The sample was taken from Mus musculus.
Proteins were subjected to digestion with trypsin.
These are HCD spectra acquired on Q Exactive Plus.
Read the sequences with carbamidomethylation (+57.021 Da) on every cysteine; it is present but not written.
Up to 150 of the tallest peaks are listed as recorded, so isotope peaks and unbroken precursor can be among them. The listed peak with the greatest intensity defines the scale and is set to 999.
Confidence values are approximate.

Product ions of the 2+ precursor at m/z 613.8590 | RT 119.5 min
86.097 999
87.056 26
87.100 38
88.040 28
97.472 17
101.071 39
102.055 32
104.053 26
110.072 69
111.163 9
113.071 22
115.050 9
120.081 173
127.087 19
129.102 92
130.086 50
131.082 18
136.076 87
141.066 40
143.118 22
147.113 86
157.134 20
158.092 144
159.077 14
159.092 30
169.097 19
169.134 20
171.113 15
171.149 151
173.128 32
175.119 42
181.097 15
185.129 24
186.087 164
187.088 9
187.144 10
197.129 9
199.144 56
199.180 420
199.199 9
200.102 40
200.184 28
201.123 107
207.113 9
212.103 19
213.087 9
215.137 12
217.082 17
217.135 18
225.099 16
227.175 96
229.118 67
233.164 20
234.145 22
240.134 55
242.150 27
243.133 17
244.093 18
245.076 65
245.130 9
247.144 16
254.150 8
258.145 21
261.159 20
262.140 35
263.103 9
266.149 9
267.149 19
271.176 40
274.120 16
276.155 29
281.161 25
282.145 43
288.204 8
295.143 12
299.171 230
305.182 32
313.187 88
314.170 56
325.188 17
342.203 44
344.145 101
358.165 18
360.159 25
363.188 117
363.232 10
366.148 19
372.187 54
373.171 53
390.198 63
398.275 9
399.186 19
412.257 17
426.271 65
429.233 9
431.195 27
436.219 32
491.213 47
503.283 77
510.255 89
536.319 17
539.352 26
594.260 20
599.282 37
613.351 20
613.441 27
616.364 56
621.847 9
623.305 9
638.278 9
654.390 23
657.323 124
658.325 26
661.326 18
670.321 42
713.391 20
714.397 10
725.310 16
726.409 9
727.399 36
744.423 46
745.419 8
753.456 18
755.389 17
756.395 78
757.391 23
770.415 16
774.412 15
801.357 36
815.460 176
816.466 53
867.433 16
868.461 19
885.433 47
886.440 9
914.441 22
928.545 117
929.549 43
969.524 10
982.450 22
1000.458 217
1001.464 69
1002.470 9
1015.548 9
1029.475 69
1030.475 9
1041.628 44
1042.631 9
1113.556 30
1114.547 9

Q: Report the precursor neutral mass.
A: Taking the proton mass 1.00728 off the m/z and then multiplying by 2 gives 1225.703 Da.

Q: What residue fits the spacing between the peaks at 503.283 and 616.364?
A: The spacing of 113.081 matches leucine or isoleucine (L/I), whose residue mass is 113.084.

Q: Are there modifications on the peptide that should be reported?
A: Nope.

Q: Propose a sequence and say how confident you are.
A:
1. NALLAQLIQDK, high

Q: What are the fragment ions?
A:
m/z 86.097: imm(L/I)
m/z 87.056: a(1)
m/z 87.100: imm(L/I)+i
m/z 88.040: imm(D)
m/z 101.071: imm(Q)
m/z 129.102: y(1)-18
m/z 130.086: y(1)-17
m/z 147.113: y(1)
m/z 157.134: int(AL-28)
m/z 158.092: a(2)
m/z 185.129: int(AL)
m/z 186.087: b(2)
m/z 187.088: b(2)+i
m/z 199.180: int(LL-28)
m/z 200.102: int(AQ)
m/z 200.184: int(LL-28)+i
m/z 227.175: int(LL)
m/z 242.150: int(QL)
m/z 244.093: int(QD)
m/z 262.140: y(2)
m/z 271.176: a(3)
m/z 281.161: b(3)-18
m/z 282.145: b(3)-17
m/z 299.171: b(3)
m/z 313.187: int(LAQ)
m/z 372.187: y(3)-18
m/z 373.171: y(3)-17
m/z 390.198: y(3)
m/z 412.257: b(4)
m/z 426.271: int(LLAQ)
m/z 503.283: y(4)
m/z 616.364: y(5)
m/z 726.409: y(6)-18
m/z 727.399: y(6)-17
m/z 744.423: y(6)
m/z 815.460: y(7)
m/z 816.466: y(7)+i
m/z 928.545: y(8)
m/z 929.549: y(8)+i
m/z 1041.628: y(9)
m/z 1042.631: y(9)+i

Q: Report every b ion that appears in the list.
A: b2, b3 and b4.

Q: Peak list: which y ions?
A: y1, y2, y3, y4, y5, y6, y7, y8 and y9.

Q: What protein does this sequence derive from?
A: Syntaxin-binding protein 1 (Stxbp1, O08599), residues 198 to 208.